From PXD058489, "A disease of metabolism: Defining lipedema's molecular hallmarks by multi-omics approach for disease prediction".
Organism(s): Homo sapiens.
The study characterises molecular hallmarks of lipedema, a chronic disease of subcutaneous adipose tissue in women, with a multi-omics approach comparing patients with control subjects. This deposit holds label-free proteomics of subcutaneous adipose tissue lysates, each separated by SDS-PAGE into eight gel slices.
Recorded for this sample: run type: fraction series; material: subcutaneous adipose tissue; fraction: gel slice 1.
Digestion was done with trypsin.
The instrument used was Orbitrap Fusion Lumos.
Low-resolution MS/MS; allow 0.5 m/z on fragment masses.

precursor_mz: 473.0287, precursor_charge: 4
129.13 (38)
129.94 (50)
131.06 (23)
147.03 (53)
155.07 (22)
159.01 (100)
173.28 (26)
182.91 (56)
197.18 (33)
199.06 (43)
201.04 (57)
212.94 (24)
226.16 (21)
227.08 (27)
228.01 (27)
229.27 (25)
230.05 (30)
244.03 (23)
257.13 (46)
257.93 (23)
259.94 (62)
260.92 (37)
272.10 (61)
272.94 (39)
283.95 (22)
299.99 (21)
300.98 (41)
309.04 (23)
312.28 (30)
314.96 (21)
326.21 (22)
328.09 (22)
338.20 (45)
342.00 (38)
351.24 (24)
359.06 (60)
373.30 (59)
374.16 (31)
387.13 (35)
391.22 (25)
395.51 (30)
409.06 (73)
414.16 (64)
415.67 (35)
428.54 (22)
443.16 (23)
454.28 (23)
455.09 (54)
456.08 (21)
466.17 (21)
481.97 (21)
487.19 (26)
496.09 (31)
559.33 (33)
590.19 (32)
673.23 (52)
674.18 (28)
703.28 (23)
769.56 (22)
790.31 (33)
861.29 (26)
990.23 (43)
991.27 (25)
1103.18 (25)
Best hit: KKFDAISAELLNWILK
Est. probability: 99%
Chemical formula: C90H145N21O23 | Calculated mass: 1888.0822 Da | Mass error: +1.8 ppm | Explained intensity: 32% | Measured neutral mass: 1888.086 Da
Peak assignments:
Imm-W 159.01
y2 259.94
y3 373.30
y1 147.03
y5 673.23
b2 257.13
b9 990.23
b2^2 129.13
b7 790.31
y4 559.33
b5 590.19
b9^2 496.09
b7^2 395.51
y5+i 674.18
b8 861.29
b9+i 991.27
b6 703.28